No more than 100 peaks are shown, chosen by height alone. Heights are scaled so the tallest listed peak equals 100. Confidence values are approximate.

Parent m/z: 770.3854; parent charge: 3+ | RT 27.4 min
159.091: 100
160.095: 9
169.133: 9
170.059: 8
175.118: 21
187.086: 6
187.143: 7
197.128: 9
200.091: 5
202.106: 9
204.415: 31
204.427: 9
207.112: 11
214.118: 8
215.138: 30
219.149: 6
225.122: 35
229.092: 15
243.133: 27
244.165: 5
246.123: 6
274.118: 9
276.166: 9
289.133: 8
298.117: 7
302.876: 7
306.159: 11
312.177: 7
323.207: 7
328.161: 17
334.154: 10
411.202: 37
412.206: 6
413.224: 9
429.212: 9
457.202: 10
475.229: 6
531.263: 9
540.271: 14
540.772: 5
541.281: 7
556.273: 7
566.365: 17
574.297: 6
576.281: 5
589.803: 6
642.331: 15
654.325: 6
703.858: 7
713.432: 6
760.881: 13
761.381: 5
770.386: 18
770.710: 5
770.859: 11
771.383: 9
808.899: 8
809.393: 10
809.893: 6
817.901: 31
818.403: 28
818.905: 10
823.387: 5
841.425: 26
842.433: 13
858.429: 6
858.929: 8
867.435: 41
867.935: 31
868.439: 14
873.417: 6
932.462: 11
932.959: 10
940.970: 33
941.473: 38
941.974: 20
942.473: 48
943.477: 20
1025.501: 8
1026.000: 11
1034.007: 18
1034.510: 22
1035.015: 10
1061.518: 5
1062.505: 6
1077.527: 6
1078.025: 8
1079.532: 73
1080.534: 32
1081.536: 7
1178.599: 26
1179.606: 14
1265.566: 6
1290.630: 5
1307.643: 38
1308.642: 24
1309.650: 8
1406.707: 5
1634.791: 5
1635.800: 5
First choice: (+42.01)-ISWFVNNVEVHTAQTQTHR
ID confidence: probable
Lower-ranked matches: none found
Modified residues: acetylation on the N-terminus | Formula: C102H153N31O31 | Theoretical neutral mass: 2308.1349 Da | Explained intensity: 84% | Cleavages seen: 16 of 18 | Precursor neutral mass: 2308.134 Da
Assignments: W immonium (159.091), y9 (1079.532), y8 (942.473), y15^2 (867.435), y11 (1307.643), y16^2 13C (941.473), b3-H2O (411.202), b2-H2O (225.122), y16^2 (940.970), y9 13C (1080.534), y15^2 13C (867.935), y14^2 (817.901), a2 (215.138), y14^2 13C (818.403), b2 (243.133), y7 (841.425), y10 (1178.599), y11 13C (1308.642), y17^2 13C (1034.510), y1 (175.118), y8 13C (943.477), y16^2 13C2 (941.974), y17^2 (1034.007), precursor^3 (770.386), internal VNN (328.161), internal NN (229.092), y5 (642.331), y10 13C (1179.606), y15^2 13C2 (868.439), y9^2 (540.271), y13^2 (760.881), y7 13C (842.433), y16-NH3^2 (932.462), internal WF-CO (306.159), y17-NH3^2 13C (1026.000), internal WF (334.154), y14-NH3^2 (809.393), y17^2 13C2 (1035.015), internal NNVE (457.202), y14^2 13C2 (818.905), y16-NH3^2 13C (932.959), y9-H2O^2 (531.263), internal SW (274.118), b3 (429.212), W immonium 13C (160.095), y3 (413.224), y15-NH3^2 (858.929), y17-NH3^2 (1025.501), y18^2 13C (1078.025), y11 13C2 (1309.650), internal VN (214.118), y14-H2O^2 (808.899), y2 (312.177), y12^2 (703.858), y9 13C2 (1081.536), y15-H2O^2 (858.429), y14-NH3^2 13C (809.893), internal SW-CO (246.123), y18^2 (1077.527), y10^2 (589.803), y9-NH3 (1062.505), b3-H2O 13C (412.206), internal FVNN (475.229), y11^2 (654.325), b4 (576.281), y13^2 13C (761.381), y12 (1406.707), y9^2 13C (540.772), y14 13C (1635.800), y9-H2O (1061.518), y14 (1634.791)

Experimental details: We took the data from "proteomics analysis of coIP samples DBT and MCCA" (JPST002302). Source organism: Mus musculus. Recorded for this sample: genotype: wild type; treatment: anti-MCCA antibody pull-down. Digestion: trypsin. MS2 spectra: HCD, acquired on Q Exactive.